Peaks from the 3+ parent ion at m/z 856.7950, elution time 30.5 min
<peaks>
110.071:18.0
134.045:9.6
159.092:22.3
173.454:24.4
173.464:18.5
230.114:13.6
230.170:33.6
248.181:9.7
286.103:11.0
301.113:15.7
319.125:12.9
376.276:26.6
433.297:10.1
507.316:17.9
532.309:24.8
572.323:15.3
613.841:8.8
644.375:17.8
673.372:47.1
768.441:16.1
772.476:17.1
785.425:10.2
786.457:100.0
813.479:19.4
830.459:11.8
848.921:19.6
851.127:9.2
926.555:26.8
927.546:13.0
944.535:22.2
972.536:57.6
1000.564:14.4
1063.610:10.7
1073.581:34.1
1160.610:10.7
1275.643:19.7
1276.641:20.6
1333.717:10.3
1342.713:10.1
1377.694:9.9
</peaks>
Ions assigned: 376.276: y1, 507.316: y2, 644.375: y3, 830.459: y4, 1000.564: y6, 1342.713: y9, 926.555: b7, 1063.610: b8, 532.309: b8++, 613.841: b9++, 851.127: precursor-NH3+++, 110.071: immonium H, 159.092: immonium W, 230.170: intact tag
Potential peptides: {"[TMT6plex]-GIGIENIHYLNDGLWHMK[TMT6plex]": "99%"}
Modifications: a TMT 6/10/11-plex tag on the N-terminus and a TMT 6/10/11-plex tag on K18
Calculated monoisotopic mass: 2567.3724 Da
Intensity explained: 31%
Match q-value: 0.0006
Precursor neutral mass: 2567.363 Da

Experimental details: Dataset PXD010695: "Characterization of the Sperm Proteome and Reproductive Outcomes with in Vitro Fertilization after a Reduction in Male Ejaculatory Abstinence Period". Sampled organism(s): Homo sapiens. Proteolysis was carried out with trypsin. Recorded with HCD fragmentation (instrument: Orbitrap Fusion).